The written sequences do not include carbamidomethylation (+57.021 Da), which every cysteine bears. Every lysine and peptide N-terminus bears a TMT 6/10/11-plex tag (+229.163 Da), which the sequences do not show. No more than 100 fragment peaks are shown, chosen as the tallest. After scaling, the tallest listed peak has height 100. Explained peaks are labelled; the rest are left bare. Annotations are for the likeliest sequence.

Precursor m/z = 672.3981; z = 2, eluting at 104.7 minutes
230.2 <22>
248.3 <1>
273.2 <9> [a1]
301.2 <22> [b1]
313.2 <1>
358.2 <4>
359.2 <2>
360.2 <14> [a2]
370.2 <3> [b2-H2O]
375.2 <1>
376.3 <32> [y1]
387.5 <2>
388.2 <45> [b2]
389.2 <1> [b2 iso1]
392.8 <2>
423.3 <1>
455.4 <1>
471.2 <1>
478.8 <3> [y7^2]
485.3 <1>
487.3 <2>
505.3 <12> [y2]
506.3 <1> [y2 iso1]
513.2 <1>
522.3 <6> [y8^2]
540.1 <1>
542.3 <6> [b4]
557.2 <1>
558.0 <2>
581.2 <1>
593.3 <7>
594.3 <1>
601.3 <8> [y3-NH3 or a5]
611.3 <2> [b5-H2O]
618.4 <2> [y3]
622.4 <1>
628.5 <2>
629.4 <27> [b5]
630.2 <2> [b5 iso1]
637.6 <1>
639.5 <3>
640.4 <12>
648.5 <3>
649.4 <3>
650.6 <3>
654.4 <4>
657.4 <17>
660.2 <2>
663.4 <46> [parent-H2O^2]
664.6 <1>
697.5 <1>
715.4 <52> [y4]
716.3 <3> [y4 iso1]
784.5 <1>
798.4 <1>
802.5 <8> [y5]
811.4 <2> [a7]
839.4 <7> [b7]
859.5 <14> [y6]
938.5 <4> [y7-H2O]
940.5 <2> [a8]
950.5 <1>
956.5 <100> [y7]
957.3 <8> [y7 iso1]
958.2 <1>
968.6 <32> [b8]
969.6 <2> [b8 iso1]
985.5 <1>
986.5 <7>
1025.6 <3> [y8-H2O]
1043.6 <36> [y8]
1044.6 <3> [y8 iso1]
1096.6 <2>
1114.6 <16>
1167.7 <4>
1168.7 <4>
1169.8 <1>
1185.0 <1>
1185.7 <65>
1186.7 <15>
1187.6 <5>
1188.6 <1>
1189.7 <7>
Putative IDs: {"ASPGSPLEK": "99%"}
Formula: C54[13C]8H104N12[15N]2O18
Calculated mass: 1342.7862 Da
Explained intensity: 68%
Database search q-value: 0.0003
Protein match: Hydroxymethylglutaryl-CoA synthase, mitochondrial (Hmgcs2, P22791)
Position in protein: 429-437
Protein's organism: Rattus norvegicus
Specificity: one end was not made by the enzyme

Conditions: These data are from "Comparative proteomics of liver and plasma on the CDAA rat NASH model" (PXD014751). Organism(s): Rattus norvegicus. The sample: strain: Han Wistar (RjHan:WI); time: 12 weeks on diet; diet: CDAA and CSAA animals mixed in one TMT plex. Protein digestion was performed with trypsin. MS/MS on Orbitrap Fusion Lumos, fragmentation by CID. The fragment scans are low resolution (about ±0.5 m/z).